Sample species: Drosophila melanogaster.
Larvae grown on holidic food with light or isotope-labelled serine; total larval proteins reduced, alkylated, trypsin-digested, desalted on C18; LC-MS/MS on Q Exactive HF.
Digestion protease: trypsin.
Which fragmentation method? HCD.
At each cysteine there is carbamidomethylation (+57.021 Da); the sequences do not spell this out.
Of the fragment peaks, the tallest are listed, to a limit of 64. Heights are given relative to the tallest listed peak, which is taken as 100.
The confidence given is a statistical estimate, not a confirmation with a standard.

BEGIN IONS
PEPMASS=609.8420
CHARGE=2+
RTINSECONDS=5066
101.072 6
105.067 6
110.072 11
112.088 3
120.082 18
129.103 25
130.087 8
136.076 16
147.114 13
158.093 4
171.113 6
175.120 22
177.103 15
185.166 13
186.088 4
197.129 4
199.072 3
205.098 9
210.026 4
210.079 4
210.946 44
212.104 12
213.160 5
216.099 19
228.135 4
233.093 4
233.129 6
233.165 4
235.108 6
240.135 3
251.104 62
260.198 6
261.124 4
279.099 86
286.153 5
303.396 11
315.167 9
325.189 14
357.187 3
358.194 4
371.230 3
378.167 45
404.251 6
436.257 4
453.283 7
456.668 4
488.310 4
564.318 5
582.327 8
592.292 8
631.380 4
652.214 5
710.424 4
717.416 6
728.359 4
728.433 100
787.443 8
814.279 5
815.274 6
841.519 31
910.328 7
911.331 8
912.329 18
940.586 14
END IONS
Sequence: DYVIPNLKEK
Confidence: 0.99
Modified residues: none | Chemical formula: C56H91N13O17 | Calculated mass: 1217.6656 Da | Explained intensity: 59% | Backbone bonds with an ion: 6 of 9 | Source protein: Leucine-rich PPR motif-containing protein, mitochondrial (bsf, Q9VJ86)
Marked peaks:
147.114: y1
404.251: y3
631.380: y5
728.433: y6
841.519: y7
940.586: y8
279.099: b2
378.167: b3
129.103: y1-H2O
130.087: y1-NH3
710.424: y6-H2O
251.104: a2
185.166: internal VI-CO
212.104: internal PN
213.160: internal VI
228.135: internal NL
325.189: internal IPN
371.230: internal LKE
453.283: internal PNLK
582.327: internal PNLKE
136.076: immonium Y